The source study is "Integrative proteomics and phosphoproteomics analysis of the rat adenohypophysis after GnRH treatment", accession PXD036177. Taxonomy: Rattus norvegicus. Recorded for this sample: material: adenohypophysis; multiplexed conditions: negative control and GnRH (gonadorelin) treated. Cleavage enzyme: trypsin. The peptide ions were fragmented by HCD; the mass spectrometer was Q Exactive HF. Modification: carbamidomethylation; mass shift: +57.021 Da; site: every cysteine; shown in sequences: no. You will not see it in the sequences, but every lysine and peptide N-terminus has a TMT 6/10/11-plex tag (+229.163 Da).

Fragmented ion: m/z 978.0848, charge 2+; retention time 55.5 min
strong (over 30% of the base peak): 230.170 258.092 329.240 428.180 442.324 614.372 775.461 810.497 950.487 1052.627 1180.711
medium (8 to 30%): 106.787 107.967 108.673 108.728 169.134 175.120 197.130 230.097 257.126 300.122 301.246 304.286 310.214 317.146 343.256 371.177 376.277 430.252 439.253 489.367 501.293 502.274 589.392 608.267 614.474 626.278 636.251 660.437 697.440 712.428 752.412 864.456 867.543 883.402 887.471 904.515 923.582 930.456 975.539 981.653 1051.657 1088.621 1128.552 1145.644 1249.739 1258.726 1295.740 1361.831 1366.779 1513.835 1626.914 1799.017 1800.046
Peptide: VLFADEALGLPLAQLR - secure, 99%
Formula: C88[13C]4H152N21[15N]O24
Calculated mass: 1954.1454 Da
Matched intensity: 36%
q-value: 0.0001
Taxon: Rattus norvegicus
Measured neutral mass: 1954.155 Da
Order taken from the database: P11-L15
Explained peaks: cleaved tag at 230.170, b1+ at 329.240, b2+ at 442.324, b5+ at 775.461, y11+ at 1180.711, y14+ at 1513.835, y15+ at 1626.914, y6+ at 697.440, a1+ at 301.246, y10+ at 1051.657, y1+ at 175.120, y13+ at 1366.779, b3+ at 589.392, y8+ at 867.543, b10+ at 1258.726, b8+ at 1088.621, b4+ at 660.437, b7+ at 975.539, b9+ at 1145.644, y12+ at 1295.740, b6+ at 904.515